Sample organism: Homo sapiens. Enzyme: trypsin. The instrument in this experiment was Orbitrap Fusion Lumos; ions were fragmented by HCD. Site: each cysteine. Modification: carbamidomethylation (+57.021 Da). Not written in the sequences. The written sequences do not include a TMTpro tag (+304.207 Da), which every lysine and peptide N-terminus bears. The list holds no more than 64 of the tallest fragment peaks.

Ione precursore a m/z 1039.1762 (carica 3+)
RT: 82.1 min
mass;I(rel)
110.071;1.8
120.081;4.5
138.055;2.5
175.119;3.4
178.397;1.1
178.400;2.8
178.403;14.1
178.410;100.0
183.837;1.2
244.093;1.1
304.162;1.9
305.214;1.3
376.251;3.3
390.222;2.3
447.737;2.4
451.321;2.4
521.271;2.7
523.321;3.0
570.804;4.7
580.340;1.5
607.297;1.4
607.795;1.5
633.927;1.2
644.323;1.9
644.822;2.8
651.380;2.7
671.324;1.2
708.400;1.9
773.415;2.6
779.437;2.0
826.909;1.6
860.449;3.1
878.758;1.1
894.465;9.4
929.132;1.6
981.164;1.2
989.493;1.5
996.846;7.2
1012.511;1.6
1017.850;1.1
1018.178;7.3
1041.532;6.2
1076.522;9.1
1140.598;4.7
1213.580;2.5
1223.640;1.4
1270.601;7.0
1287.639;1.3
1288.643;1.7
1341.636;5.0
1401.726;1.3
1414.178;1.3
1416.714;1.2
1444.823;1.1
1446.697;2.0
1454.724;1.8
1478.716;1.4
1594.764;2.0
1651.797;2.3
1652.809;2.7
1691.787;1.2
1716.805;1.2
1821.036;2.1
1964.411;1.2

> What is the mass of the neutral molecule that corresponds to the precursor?
Take the m/z, subtract 1.00728, multiply what remains by 3, and you get 3114.507 Da.

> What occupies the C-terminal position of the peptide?
Arginine, i.e. R.

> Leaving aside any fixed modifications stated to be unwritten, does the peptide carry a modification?
Yes, oxidation on M10 and oxidation on M14.

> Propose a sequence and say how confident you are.
* AFGAGADFVM(ox)LGGM(ox)LAGHSESGGELIER	0.99

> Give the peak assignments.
[(175.119, "y1"), (304.162, "y2"), (773.415, "y7"), (860.449, "y8"), (989.493, "y9"), (1076.522, "y10"), (1213.580, "y11"), (607.297, "y11^2"), (1270.601, "y12"), (1341.636, "y13"), (671.324, "y13^2"), (1454.724, "y14"), (376.251, "b1"), (523.321, "b2"), (580.340, "b3"), (651.380, "b4"), (708.400, "b5"), (779.437, "b6"), (894.465, "b7"), (1041.532, "b8"), (1140.598, "b9"), (1287.639, "b10"), (1651.797, "y17-CH4SO"), (1223.640, "b10-CH4SO"), (1017.850, "prec-CH4SO^3"), (244.093, "int. GAD"), (110.071, "imm(H)"), (120.081, "imm(F)"), (305.214, "intact tag"), (607.795, "y11^2 M+1"), (1288.643, "b10 M+1"), (1652.809, "y17-CH4SO M+1")]